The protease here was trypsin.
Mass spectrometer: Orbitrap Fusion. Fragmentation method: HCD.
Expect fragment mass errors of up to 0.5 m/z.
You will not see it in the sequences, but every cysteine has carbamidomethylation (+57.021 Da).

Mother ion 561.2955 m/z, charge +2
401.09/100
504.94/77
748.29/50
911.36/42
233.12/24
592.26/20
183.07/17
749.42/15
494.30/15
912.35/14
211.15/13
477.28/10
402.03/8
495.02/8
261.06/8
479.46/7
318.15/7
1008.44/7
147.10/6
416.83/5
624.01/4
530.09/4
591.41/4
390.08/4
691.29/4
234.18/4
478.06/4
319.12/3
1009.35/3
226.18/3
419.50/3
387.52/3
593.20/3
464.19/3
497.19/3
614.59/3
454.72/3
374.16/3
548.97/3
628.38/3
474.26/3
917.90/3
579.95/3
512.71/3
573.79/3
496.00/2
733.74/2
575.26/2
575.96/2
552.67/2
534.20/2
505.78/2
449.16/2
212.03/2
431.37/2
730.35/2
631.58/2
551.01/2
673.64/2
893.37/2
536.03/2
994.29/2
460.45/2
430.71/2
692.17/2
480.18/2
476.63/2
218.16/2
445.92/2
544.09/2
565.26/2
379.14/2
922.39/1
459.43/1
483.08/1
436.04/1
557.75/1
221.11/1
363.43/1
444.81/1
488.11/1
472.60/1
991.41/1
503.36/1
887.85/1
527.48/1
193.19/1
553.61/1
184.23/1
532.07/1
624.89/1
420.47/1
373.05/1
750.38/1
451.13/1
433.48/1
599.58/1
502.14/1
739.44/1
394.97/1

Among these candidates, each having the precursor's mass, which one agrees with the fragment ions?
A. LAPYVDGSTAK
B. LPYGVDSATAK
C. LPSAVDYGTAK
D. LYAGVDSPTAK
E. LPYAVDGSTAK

B

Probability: 99%
Peaks accounted for: {"y(1)": 147.10, "y(3)": 319.12, "y(4)": 390.08, "y(5)": 477.28, "y(6)": 592.26, "y(7)": 691.29, "y(8)": 748.29, "y(9)": 911.36, "y(10)": 1008.44, "y(10)++": 504.94, "b(2)": 211.15, "b(3)": 374.16, "y(6)-NH3": 575.26, "y(8)-H2O": 730.35, "a(2)": 183.07, "y(6) M+1": 593.20, "y(7) M+1": 692.17, "y(8) M+1": 749.42, "y(9) M+1": 912.35, "y(10) M+1": 1009.35}